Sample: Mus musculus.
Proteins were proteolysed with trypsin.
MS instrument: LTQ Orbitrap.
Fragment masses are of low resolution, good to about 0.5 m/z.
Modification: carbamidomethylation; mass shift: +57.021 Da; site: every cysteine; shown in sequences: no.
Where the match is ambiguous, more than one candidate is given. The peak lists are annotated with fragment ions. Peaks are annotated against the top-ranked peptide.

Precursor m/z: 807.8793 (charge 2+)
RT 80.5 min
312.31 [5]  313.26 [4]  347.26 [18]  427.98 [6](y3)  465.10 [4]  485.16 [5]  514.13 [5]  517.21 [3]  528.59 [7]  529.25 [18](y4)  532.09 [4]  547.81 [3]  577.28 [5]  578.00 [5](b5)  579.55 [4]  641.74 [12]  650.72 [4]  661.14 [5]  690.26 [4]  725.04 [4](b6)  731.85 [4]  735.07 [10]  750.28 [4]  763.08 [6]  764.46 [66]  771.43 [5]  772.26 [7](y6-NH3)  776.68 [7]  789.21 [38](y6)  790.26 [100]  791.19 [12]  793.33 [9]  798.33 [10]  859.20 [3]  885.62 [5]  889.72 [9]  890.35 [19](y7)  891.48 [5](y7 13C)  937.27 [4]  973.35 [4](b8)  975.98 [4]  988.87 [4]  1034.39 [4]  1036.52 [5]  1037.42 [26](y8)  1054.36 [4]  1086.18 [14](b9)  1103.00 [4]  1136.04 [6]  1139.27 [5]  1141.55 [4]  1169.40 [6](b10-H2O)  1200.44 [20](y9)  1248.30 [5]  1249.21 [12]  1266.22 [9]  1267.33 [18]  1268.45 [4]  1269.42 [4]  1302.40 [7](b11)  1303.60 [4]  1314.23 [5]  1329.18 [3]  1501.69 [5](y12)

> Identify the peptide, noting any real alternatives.
  IGDEYFTFITDCK[+6.0201] - secure